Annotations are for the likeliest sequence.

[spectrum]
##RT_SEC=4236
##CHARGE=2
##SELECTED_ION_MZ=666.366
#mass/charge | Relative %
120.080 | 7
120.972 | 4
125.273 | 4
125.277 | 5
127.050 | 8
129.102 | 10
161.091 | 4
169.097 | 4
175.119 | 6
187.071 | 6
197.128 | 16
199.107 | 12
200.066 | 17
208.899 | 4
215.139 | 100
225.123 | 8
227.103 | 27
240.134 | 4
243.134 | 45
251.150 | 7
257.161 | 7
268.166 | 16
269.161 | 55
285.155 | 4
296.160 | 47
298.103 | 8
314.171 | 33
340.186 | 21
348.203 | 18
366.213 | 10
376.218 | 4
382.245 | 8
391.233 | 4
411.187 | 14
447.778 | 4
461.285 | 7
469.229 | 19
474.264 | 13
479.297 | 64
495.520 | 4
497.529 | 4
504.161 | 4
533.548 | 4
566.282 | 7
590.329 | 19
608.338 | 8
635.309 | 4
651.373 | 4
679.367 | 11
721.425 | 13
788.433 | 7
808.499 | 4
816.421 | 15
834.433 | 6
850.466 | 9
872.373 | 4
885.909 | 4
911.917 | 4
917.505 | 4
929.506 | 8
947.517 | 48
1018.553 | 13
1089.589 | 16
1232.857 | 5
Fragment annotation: internal-AP at 169.097 | internal-PE-28 at 199.107 | a2 at 215.139 | b2-18 at 225.123 | internal-PE at 227.103 | internal-AAP at 240.134 | b2 at 243.134 | y2-18 at 251.150 | y2 at 269.161 | b3-18 at 296.160 | b3 at 314.171 | internal-PEL at 340.186 | internal-PLH at 348.203 | y3 at 382.245 | y4-18 at 461.285 | internal-PELE at 469.229 | y8^2+ at 474.264 | y4 at 479.297 | internal-PELEP at 566.282 | y5-18 at 590.329 | y5 at 608.338 | internal-PELEPL at 679.367 | y6 at 721.425 | y7 at 850.466 | y8-18 at 929.506 | y8 at 947.517 | y9 at 1018.553 | y10 at 1089.589
Sequence: EIAAPELEPLHL, probability 0.99
PTMs: none
Calculated monoisotopic mass: 1330.7133 Da
Explained intensity: 73%
Species: Homo sapiens
Stretches of unproven order: E1-I2, H11-L12

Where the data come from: The sample was obtained from Homo sapiens. Recorded for this sample: clinical group: histologically normal; time: adult; material: heart; extract: basic reversed-phase peptide fractionation; method: basic reversed-phase fractionation, LTQ Orbitrap Elite; fraction: 02. The data were collected using HCD fragmentation.